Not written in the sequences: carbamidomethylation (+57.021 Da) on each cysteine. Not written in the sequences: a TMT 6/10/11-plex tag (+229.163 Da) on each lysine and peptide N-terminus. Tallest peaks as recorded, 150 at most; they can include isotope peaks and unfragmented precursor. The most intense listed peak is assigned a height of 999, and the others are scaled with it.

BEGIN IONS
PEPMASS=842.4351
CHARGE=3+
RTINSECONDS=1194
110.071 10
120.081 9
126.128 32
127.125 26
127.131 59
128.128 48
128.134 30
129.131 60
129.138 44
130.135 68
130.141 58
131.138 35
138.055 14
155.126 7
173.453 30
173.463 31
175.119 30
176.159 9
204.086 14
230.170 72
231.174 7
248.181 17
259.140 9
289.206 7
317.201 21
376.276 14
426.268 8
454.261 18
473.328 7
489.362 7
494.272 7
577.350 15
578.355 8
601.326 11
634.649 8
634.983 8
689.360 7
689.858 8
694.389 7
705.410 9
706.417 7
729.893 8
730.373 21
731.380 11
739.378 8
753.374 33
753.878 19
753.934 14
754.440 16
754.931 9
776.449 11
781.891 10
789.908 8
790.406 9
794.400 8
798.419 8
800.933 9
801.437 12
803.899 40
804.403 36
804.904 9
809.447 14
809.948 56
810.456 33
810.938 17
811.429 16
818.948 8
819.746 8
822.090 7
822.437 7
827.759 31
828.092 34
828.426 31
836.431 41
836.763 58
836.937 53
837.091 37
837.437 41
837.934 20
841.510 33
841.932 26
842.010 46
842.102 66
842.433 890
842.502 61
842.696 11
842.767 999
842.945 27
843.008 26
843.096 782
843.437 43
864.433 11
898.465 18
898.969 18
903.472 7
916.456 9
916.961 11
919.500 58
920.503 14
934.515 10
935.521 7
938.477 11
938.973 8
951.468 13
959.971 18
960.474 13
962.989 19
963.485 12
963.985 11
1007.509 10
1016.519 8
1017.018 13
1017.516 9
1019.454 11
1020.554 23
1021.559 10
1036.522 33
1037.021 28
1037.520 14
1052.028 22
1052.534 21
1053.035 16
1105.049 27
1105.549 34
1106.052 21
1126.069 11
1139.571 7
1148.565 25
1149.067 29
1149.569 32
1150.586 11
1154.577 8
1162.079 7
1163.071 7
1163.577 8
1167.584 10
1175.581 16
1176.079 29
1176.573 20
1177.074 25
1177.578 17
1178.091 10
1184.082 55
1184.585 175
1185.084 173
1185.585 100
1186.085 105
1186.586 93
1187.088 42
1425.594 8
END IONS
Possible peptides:
1. SHFECEKETPQSLAFTR	0.99
Bond coverage: 13 of 16
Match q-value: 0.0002
Protein's organism: Homo sapiens
Order not fixed by the main ion series: C5-E6, K7-E8, F15-T16
Fragment ions:
ion	m/z
parent(3+) isotope	842.767
parent(3+)	842.433
parent(3+) 2nd isotope	843.096
whole tag	230.170
reporter ion	130.135
reporter ion	129.131
reporter ion	127.131
y8	919.500
reporter ion	130.141
parent-H2O(3+) isotope	836.763
reporter ion	128.128
reporter ion	129.138
parent(3+) 3rd isotope	843.437
parent-H2O(3+)	836.431
b9(2+)	803.899
parent-H2O(3+) 2nd isotope	837.091
b9(2+) isotope	804.403
reporter ion	131.138
y16(2+) isotope	1105.549
y15(2+)	1036.522
b8(2+)	753.374
reporter ion	126.128
reporter ion	128.134
y1	175.119
b16(2+)	1176.079
y15(2+) isotope	1037.021
y16(2+)	1105.049
reporter ion	127.125
b16(2+) 2nd isotope	1177.074
y9	1020.554
b14(2+)	1052.028
b14(2+) isotope	1052.534
b4	730.373
b1	317.201
y16(2+) 2nd isotope	1106.052
b16(2+) isotope	1176.573
y14(2+)	962.989
b8(2+) isotope	753.878
b12(2+)	959.971
y13(2+) isotope	898.969
y13(2+)	898.465
b2	454.261
b16(2+) 3rd isotope	1177.578
b14(2+) 2nd isotope	1053.035
y11(2+) isotope	754.440
y8 isotope	920.503
y15(2+) 2nd isotope	1037.520
y11(2+)	753.934
y12-H2O(2+)	809.447
b12(2+) isotope	960.474
b13(2+) isotope	1017.018
b12-NH3(2+)	951.468
y14(2+) isotope	963.485
b11(2+) isotope	916.961
y14(2+) 2nd isotope	963.985
b4 isotope	731.380
b3	601.326
b6	1019.454
imm. H	110.071
b16-NH3(2+)	1167.584
b13-H2O(2+)	1007.509
y9 isotope	1021.559
imm. F	120.081
b9(2+) 2nd isotope	804.904
b11(2+)	916.456
b13(2+) 2nd isotope	1017.516
y2-NH3	259.140
b13(2+)	1016.519
a2	426.268
y6	694.389
a1	289.206
y7	822.437
y4	494.272
whole tag isotope	231.174

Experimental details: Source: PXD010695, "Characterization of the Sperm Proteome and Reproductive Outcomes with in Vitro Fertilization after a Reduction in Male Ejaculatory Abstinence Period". The biological material was derived from Homo sapiens. enzyme=trypsin. Acquired on Orbitrap Fusion with HCD.